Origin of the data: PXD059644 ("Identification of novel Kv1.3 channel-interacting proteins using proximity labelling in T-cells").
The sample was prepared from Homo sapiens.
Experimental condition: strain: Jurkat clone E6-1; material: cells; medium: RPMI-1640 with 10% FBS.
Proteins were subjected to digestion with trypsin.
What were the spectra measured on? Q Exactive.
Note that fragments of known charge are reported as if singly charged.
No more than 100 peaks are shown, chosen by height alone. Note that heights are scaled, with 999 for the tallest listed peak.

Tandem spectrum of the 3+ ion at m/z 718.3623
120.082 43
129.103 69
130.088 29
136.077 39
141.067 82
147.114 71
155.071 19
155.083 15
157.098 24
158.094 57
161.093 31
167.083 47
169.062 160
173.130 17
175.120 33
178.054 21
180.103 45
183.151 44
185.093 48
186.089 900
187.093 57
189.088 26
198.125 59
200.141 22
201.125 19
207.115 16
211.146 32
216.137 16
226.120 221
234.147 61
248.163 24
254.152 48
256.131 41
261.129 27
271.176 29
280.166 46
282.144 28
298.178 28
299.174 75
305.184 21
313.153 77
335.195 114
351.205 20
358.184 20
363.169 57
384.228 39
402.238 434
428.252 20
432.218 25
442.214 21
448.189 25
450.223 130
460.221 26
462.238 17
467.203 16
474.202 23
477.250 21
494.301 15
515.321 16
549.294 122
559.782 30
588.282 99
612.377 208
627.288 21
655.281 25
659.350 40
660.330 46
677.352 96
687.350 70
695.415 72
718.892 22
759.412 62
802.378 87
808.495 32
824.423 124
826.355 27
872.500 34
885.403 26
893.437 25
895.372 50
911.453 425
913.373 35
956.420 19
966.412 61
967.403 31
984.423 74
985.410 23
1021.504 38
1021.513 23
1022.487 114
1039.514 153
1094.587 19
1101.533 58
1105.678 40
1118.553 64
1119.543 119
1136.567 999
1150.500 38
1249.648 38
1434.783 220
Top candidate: TSNSQHGNSAPSLLM(ox)PLPGTK
Chance of being right: 0.99
Not ruled out: none
Cleavages seen: 13 of 20; From protein: Synergin gamma (SYNRG, Q9UMZ2); Location: 486-506; Organism: Homo sapiens; Observed mass: 2152.065 Da; Order not shown by the fragments: T1-S2, N3-H6, G7-N8, P11-L13
Peak annotations:
y1	147.114
y2	248.163
y3	305.184
y4	402.238
y5	515.321
y6	612.377
y7	759.412
y8	872.500
b2	189.088
b6	655.281
b8	826.355
b9	913.373
b10	984.423
y1-H2O	129.103
y1-NH3	130.088
y4-H2O	384.228
y6-NH3^2	298.178
y7-CH4SO	695.415
y8-CH4SO	808.495
y11-CH4SO	1105.678
b9-H2O	895.372
b9-H2O^2	448.189
b10-H2O	966.412
b10-NH3	967.403
b12-H2O	1150.500
a2	161.093
a6	627.288
a10	956.420